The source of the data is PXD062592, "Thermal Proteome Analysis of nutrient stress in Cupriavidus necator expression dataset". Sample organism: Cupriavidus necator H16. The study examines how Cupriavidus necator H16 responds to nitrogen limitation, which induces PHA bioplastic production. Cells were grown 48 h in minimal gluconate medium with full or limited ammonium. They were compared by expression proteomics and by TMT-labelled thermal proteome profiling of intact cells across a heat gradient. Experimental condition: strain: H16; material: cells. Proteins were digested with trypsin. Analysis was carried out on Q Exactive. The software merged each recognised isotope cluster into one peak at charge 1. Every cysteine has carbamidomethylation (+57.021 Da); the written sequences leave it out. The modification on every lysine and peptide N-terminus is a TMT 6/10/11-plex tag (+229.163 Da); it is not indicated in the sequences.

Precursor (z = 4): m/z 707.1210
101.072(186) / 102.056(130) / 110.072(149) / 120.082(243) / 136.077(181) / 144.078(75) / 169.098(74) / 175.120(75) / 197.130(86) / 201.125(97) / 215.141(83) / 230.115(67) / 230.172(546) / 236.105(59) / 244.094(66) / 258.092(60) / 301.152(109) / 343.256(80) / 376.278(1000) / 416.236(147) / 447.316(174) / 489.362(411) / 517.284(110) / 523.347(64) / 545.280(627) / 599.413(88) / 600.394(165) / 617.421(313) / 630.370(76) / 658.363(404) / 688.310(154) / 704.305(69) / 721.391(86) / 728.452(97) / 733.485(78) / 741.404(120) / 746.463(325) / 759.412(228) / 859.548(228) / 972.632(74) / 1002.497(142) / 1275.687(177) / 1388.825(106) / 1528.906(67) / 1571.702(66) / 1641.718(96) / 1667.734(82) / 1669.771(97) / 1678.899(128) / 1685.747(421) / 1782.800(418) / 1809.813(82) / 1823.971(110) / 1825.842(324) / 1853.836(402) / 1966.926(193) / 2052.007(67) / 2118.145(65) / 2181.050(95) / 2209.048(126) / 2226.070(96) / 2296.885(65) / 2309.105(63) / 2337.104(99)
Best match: GEEITQDTSTLENPAILEQLK with a potassium ion in place of a proton (+37.956 Da); the site is not settled
Match confidence: 90%
Source protein: Acetyl-coenzyme A synthetase (acsA, P31638)
Location: 637-657
Ions assigned: immonium Q at 101.07 | immonium E at 102.06 | int(PA) at 169.10 | int(IT-H2O) at 197.13 | int(IT) at 215.14 | int(TQ) at 230.12 | tag ion at 230.17 | int(QD) at 244.09 | y1 at 376.28 | b2 at 416.24 | y2 at 489.36 | a3 at 517.28 | b3 at 545.28 | y3-H2O at 599.41 | y3-NH3 at 600.39 | y3 at 617.42 | a4 at 630.37 | b4 at 658.36 | y4-H2O at 728.45 | b5-H2O at 741.40 | y4 at 746.46 | b5 at 759.41 | y5 at 859.55 | y6 at 972.63 | b7 at 1002.50 | b12 at 1571.70 | b13-H2O at 1667.73 | b13 at 1685.75 | b14 at 1782.80 | y14 at 1823.97 | a15 at 1825.84 | b15 at 1853.84 | b16 at 1966.93 | a18 at 2181.05 | b18 at 2209.05 | a19 at 2309.11 | b19 at 2337.10